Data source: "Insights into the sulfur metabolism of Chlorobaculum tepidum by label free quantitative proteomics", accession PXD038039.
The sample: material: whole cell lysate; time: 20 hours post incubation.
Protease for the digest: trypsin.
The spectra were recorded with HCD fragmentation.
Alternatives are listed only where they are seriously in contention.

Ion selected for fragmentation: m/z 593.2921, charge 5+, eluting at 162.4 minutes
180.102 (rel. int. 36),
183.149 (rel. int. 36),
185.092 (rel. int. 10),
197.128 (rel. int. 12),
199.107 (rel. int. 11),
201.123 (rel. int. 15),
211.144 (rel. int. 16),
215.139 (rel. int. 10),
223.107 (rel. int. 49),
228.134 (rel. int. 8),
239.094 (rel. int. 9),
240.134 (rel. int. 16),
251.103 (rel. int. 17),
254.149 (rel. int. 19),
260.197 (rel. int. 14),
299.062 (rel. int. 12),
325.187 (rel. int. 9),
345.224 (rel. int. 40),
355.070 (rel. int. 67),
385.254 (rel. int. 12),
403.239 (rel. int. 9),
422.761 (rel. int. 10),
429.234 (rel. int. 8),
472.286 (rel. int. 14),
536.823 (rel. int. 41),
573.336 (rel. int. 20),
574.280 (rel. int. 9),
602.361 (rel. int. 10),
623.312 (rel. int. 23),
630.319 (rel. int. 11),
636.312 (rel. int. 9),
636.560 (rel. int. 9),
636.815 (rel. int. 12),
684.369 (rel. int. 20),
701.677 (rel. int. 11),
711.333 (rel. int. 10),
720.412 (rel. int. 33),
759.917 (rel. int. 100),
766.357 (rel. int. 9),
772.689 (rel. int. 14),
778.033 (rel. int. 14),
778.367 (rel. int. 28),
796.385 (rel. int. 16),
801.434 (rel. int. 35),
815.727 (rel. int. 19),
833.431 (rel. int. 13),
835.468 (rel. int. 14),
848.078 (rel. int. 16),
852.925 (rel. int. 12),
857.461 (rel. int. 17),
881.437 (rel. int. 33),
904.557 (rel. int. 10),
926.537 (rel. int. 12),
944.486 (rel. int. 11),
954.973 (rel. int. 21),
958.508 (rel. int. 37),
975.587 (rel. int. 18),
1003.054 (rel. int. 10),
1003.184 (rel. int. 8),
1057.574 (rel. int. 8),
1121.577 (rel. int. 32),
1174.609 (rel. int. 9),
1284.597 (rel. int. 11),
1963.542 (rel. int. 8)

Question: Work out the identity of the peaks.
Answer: y8 (958.508); y15^2+ (881.437); y9 (1121.577); y20^3+ 13C (778.367); y16^2+ (954.973); y5 (573.336); y21^3+ (815.727); y7 (857.461); y13^2+ (796.385); y22^3+ (848.078); y20^3+ (778.033); y4 (472.286); y3 (385.254); y14^2+ (852.925); y18^3+ (701.677); int(PLN) (325.187); y7^2+ (429.234); y4-NH3^2+ (228.134)

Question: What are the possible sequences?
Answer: AVYSPLNDGHFGLGFEHYTHFTSPIR
How sure: 99%

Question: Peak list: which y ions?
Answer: y3, y4, y5, y7, y8, y9, y13, y14, y15, y16, y18, y20, y21 and y22.

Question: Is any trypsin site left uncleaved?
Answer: Zero missed sites.

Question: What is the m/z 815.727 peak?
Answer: The peak at m/z 815.727 is the ion y21^3+, which here means the last 21 residues (LNDGHFGLGFEHYTHFTSPIR), charge 3+.